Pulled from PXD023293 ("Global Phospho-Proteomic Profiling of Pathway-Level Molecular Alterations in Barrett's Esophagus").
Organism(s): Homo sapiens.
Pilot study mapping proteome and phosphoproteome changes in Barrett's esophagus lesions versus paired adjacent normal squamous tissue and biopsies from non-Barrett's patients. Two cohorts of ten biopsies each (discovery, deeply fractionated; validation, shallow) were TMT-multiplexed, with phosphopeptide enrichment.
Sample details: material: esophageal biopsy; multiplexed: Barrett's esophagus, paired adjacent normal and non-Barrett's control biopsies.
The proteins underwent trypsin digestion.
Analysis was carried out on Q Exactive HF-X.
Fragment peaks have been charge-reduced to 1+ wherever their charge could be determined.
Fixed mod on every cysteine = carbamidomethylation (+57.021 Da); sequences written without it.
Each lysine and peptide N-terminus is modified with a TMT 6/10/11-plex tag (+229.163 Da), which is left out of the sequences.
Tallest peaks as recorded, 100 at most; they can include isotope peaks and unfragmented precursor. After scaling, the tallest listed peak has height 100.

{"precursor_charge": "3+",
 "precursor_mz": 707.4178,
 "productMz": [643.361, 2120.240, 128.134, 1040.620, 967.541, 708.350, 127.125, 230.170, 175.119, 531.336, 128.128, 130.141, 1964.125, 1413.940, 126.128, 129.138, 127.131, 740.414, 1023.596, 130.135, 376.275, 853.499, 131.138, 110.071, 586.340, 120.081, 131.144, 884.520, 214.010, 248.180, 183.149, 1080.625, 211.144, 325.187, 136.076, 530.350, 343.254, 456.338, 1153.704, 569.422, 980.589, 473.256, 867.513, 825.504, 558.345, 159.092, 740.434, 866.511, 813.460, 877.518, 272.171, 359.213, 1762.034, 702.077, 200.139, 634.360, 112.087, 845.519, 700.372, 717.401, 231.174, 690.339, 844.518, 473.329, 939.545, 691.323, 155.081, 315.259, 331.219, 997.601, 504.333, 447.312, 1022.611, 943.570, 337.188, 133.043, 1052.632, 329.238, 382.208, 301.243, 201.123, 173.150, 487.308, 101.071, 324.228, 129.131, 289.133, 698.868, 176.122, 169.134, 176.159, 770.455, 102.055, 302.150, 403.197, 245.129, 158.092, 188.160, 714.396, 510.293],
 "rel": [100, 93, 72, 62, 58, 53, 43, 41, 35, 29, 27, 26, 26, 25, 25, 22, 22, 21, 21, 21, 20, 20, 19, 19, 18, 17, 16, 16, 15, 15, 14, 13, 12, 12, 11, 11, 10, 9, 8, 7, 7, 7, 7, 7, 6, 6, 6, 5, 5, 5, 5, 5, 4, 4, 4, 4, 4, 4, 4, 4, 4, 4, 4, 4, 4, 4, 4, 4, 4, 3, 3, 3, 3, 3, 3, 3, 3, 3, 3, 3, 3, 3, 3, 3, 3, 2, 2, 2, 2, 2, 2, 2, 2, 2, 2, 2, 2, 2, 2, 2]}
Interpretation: EGGLGPLNIPLLADVTRR
Estimated confidence: 99%
Modified residues: only the fixed ones | Elemental formula: C91[13C]4H163N26[15N]O27 | Source protein: Peroxiredoxin-2 (PRDX2, P32119) | Residues: 93-110 | Organism: Homo sapiens | Neutral mass: 2119.232 Da
Assignments: 102.06 [Imm-E] | 112.09 [Imm-R-NH3] | 126.13 [reporter] | 127.13 [reporter] | 127.13 [reporter] | 128.13 [reporter] | 128.13 [reporter] | 129.13 [reporter] | 129.14 [reporter] | 130.14 [reporter] | 130.14 [reporter] | 131.14 [reporter] | 131.14 [reporter] | 155.08 [internal-GP] | 158.09 [y1-NH3] | 175.12 [y1] | 176.12 [y1 iso1] | 183.15 [internal-PL-CO] | 201.12 [internal-VT] | 211.14 [internal-PL] | 230.17 [intact tag] | 231.17 [intact tag iso1] | 324.23 [internal-IPL] | 325.19 [internal-PLN] | 331.22 [y2] | 359.21 [b1] | 382.21 [internal-GPLN] | 473.26 [b3] | 510.29 [internal-PLLAD] | 531.34 [y4] | 558.35 [a4] | 586.34 [b4] | 643.36 [b5] | 700.37 [y6-NH3] | 717.40 [y6] | 740.41 [b6] | 813.46 [y7-NH3] | 825.50 [a7] | 853.50 [b7] | 939.55 [a8] | 943.57 [y8] | 967.54 [b8] | 1022.61 [y9-H2O] | 1023.60 [y9-NH3] | 1040.62 [y9] | 1052.63 [a9] | 1080.63 [b9] | 1153.70 [y10] | 1762.03 [y17] | 2120.24 [parent]